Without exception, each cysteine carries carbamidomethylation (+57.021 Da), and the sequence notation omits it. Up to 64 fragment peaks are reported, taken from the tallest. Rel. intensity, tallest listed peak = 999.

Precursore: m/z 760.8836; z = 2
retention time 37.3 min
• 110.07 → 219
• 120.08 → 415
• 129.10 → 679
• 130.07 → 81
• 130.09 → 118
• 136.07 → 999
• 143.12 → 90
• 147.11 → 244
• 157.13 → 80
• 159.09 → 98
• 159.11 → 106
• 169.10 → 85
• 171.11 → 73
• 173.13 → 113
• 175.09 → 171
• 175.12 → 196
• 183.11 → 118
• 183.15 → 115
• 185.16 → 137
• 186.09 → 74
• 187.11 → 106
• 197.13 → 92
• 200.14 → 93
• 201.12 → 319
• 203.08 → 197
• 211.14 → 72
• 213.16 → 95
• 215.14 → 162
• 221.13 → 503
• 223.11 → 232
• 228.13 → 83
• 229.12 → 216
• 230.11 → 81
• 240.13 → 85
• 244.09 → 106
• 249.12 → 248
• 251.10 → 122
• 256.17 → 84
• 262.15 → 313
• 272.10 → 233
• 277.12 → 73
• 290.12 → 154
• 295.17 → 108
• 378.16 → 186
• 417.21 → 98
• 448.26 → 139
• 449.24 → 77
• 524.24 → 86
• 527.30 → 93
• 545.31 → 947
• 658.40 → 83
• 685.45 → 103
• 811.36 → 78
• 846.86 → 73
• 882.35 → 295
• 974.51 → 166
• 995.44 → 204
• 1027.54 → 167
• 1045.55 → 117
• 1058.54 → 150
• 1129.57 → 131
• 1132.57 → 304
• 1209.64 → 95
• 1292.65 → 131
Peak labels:
120.08	imm. F
129.10	y1-H2O
130.09	y1-NH3
147.11	y1
175.09	a2
203.08	b2
272.10	b3-H2O
290.12	b3
448.26	y4
545.31	y5
658.40	y6
974.51	y9
1045.55	y10
1132.57	y11
Best hit: MASVSAGMQLPPGFK
Match probability: 99%
Elemental formula: C67H109N17O19S2 | Calculated monoisotopic mass: 1519.7527 Da | Intensity explained: 34% | Bond coverage: 9 of 14 | Observed mass: 1519.753 Da | Stretches of unproven order: M1-A2, G7-Q9, P12-F14

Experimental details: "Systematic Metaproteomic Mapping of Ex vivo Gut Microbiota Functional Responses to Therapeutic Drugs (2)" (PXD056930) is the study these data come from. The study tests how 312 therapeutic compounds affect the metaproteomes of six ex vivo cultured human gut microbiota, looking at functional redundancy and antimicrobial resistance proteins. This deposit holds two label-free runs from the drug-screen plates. Recorded for this sample: organism: human gut metagenome; material: feces (ex vivo cultured gut microbiota). Protease for the digest: trypsin. Instrument and fragmentation method: Orbitrap Exploris 480, HCD.